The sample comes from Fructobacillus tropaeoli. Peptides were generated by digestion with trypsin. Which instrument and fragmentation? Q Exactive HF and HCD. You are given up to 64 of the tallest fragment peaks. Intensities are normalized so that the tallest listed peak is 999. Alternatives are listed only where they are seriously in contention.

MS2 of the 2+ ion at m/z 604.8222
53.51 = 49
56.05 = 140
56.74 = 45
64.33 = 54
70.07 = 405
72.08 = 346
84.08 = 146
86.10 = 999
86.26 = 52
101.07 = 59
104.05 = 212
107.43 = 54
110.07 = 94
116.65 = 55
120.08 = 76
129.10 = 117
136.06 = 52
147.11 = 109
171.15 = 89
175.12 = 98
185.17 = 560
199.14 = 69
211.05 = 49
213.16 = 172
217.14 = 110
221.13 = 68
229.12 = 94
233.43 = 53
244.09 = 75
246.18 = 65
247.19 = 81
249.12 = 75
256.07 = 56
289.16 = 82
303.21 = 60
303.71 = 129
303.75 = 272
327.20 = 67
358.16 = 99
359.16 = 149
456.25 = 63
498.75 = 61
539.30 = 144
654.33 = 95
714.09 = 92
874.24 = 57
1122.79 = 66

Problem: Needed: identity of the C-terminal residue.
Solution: R, that is, arginine.

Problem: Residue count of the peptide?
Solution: Number of residues: 10.

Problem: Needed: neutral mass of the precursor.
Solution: Neutral mass = 2 × (m/z − 1.00728) = 1207.630 Da.

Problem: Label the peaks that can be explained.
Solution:
72.08	immonium V
86.10	immonium L/I
110.07	immonium H
175.12	y1
185.17	a2
213.16	b2
229.12	internal EV
244.09	internal NE
289.16	y2
327.20	b3
456.25	b4
498.75	y8^2
539.30	y4
654.33	y5

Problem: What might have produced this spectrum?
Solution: IVNEVDHINR
Estimated probability: 99%
Alternatives: none found